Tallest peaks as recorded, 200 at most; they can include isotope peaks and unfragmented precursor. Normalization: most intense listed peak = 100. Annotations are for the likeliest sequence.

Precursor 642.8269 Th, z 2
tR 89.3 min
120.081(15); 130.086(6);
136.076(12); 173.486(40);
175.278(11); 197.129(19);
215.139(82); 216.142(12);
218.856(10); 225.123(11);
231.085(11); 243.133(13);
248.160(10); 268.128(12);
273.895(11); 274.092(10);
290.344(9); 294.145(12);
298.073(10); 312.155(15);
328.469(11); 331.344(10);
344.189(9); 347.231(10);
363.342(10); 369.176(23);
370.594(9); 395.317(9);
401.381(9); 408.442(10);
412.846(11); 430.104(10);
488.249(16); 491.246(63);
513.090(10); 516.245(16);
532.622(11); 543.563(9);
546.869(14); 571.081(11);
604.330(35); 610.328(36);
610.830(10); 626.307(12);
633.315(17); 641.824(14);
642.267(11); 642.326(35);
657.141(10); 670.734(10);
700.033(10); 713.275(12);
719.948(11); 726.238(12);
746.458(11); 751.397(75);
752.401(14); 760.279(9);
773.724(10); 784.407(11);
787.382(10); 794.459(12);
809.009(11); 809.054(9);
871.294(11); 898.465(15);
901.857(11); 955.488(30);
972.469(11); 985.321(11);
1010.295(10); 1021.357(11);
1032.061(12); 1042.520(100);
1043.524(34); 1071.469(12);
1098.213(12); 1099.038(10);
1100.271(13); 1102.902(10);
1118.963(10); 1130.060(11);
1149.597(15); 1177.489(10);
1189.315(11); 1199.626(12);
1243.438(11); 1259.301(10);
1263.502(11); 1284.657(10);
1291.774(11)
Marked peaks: 491.246 y(4), 604.330 y(5) +L, 751.397 y(6) +F, 898.465 y(7) +F, 955.488 y(8) +G, 1042.520 y(9) +S, 243.133 b(2) +EI, 130.086 y(1)-NH3, 225.123 b(2)-H2O, 312.155 b(3)-H2O, 369.176 b(4)-H2O, 516.245 b(5)-H2O, 215.139 a(2), 120.081 Imm-F, 216.142 a(2) iso1, 752.401 y(6) iso1, 1043.524 y(9) iso1
Call: EISGFFLSQEK
Probability correct: 99%
Modifications: none
Monoisotopic mass: 1283.6398 Da
Cleavages seen: 6 of 10
Protein: Flagellar associated protein (CHLRE_12g501150v5, A0A2K3D378)
Taxon: Chlamydomonas reinhardtii

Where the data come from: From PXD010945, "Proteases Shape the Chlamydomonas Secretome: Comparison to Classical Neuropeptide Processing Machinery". The specimen is from Chlamydomonas reinhardtii. Conditions of this sample: material: soluble secretome of mating gametes; extract: SDS-PAGE gel slice, tryptic digest. The proteins were cleaved with trypsin. Mass spectrometer: Orbitrap Fusion.